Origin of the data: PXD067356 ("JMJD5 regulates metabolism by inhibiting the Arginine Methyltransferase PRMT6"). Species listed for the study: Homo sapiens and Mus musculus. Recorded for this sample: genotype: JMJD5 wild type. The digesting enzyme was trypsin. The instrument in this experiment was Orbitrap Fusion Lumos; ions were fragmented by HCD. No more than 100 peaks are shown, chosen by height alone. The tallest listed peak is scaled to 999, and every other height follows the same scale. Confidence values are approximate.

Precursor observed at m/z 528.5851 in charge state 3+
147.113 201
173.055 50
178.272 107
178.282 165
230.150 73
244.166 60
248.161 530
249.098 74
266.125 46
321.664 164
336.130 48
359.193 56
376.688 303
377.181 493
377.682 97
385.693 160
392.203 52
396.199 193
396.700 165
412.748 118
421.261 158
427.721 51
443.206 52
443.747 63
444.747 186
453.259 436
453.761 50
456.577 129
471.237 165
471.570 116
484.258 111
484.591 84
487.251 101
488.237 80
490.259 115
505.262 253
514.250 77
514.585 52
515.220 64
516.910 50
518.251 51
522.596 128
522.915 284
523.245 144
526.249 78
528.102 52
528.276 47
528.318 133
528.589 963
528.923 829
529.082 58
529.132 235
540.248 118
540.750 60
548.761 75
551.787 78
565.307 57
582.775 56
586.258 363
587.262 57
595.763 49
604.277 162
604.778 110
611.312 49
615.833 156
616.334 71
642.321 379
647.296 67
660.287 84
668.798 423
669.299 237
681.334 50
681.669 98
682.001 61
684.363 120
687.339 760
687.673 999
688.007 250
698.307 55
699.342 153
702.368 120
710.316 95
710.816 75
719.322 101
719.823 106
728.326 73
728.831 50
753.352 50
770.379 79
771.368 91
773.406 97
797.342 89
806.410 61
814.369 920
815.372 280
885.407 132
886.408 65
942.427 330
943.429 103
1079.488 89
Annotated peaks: y1 +K at 147.113 | y2 +T at 248.161 | y4 +QE at 505.262 | y5 +H at 642.321 | y5++ at 321.664 | y6 +Q at 770.379 | y6++ at 385.693 | y7 +D at 885.407 | y7++ at 443.206 | y12+++ at 471.237 | b1 +[Carbamyl]-E at 173.055 | b4 +ERG at 515.220 | b5 +A at 586.258 | b6 +I at 699.342 | b7 +D at 814.369 | b8 +Q at 942.427 | b9 +H at 1079.488 | b9++ at 540.248 | b10++ +Q at 604.277 | b11++ +E at 668.798 | b12++ +T at 719.322 | y2-H2O at 230.150 | y3-H2O at 359.193 | y4-H2O at 487.251 | y4-NH3 at 488.237 | y6-NH3 at 753.352 | y6-H2O++ at 376.688 | y6-NH3++ at 377.181 | b6-H2O at 681.334 | b7-NH3 at 797.342 | b10-NH3++ at 595.763 | b11-NH3++ at 660.287 | b12-H2O++ at 710.316 | parent-NH3+++ at 522.915 | parent+++ at 528.589 | internal QH at 266.125 | y6-NH3++ M+1 at 377.682 | y12+++ M+1 at 471.570 | parent-NH3+++ M+1 at 523.245 | parent+++ M+1 at 528.923 | b9++ M+1 at 540.750 | b5 M+1 at 587.262 | b10++ M+1 at 604.778 | b11++ M+1 at 669.299 | b12-H2O++ M+1 at 710.816 | b12++ M+1 at 719.823 | b7 M+1 at 815.372 | y7 M+1 at 886.408 | b8 M+1 at 943.429
Best hit: [Carbamyl]-EERGAIDQHQETK
Estimated confidence: 0.80
Neutral mass: 1582.733 Da